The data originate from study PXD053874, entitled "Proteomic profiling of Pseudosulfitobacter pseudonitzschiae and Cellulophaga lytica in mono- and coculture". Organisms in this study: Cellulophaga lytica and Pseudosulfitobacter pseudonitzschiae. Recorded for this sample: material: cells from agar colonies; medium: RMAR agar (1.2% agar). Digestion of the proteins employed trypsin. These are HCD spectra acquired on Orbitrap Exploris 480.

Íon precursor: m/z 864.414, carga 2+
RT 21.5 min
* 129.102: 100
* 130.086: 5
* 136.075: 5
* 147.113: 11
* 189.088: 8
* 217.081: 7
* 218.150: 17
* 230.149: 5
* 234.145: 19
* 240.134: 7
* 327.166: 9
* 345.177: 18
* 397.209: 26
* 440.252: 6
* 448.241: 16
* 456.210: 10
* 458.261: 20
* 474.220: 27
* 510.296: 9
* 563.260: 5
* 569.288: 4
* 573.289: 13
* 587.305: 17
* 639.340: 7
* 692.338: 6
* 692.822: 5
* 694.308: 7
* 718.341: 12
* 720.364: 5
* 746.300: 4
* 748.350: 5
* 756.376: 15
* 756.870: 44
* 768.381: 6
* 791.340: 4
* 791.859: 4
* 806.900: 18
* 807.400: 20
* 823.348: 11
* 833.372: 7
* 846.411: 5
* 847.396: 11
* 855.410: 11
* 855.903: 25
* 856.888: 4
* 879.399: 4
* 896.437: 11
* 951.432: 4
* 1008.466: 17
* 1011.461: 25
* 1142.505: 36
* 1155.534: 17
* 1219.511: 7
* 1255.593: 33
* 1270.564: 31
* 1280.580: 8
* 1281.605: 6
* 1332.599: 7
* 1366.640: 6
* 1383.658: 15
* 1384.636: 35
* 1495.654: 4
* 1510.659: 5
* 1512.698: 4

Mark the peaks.
129.102 = y1-H2O | 130.086 = y1-NH3 | 147.113 = y1 | 189.088 = a2 | 217.081 = b2 | 218.150 = y2 | 327.166 = b3-H2O | 345.177 = b3 | 440.252 = b4-H2O | 448.241 = y4 | 458.261 = b4 | 563.260 = y5 | 573.289 = b5 | 694.308 = y6 | 720.364 = b6 | 756.376 = y13++ | 806.900 = y14++ | 807.400 = y14++ iso1 | 823.348 = y7 | 855.410 = precursor-H2O++ | 855.903 = precursor-NH3++ | 1008.466 = y9 | 1155.534 = y10 | 1270.564 = y11 | 1280.580 = b11 | 1383.658 = y12 | 1510.659 = b13

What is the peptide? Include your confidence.
DTKIDFGKEMDTEAK
Reliability: 99%
Likely co-fragmented peptide: SEKELMDQEEIYSK (2+, m/z 864.91): 234.145 = y2 | 397.209 = y3 | 474.220 = b4 | 510.296 = y4 | 587.305 = b5 | 639.340 = y5 | 718.341 = b6 | 768.381 = y6 | 833.372 = b7 | 896.437 = y7 | 1011.461 = y8 | 1142.505 = y9 | 1219.511 = b10 | 1255.593 = y10 | 1332.599 = b11 | 1384.636 = y11 | 1495.654 = b12